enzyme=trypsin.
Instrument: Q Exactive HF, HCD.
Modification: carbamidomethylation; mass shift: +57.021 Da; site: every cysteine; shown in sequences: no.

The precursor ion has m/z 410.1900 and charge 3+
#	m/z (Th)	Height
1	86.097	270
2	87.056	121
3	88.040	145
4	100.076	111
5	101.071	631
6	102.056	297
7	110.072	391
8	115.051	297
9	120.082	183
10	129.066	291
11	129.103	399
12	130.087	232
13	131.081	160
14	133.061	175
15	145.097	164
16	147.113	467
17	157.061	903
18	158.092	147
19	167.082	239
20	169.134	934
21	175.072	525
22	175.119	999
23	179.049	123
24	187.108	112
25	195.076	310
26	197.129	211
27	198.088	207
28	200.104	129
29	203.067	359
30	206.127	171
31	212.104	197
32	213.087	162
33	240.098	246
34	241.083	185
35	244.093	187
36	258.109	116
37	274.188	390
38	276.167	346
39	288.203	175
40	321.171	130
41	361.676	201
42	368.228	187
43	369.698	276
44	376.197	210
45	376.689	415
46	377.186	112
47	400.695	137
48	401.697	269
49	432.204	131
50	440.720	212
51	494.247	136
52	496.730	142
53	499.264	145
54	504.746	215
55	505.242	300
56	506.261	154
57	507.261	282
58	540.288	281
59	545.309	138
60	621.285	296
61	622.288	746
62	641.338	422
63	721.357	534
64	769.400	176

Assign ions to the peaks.
175.12 -> y1, 274.19 -> y2, 206.13 -> y3(2+), 540.29 -> y4, 641.34 -> y5, 321.17 -> y5(2+), 769.40 -> y6, 203.07 -> b2, 158.09 -> y1-NH3, 376.20 -> y6-H2O(2+), 376.69 -> y6-NH3(2+), 440.72 -> y7-H2O(2+), 504.75 -> y8-H2O(2+), 505.24 -> y8-NH3(2+), 175.07 -> a2, 88.04 -> imm(D), 101.07 -> imm(Q), 102.06 -> imm(E), 110.07 -> imm(H)

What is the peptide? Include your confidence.
SDQEQTEHVR
Conf.: 0.99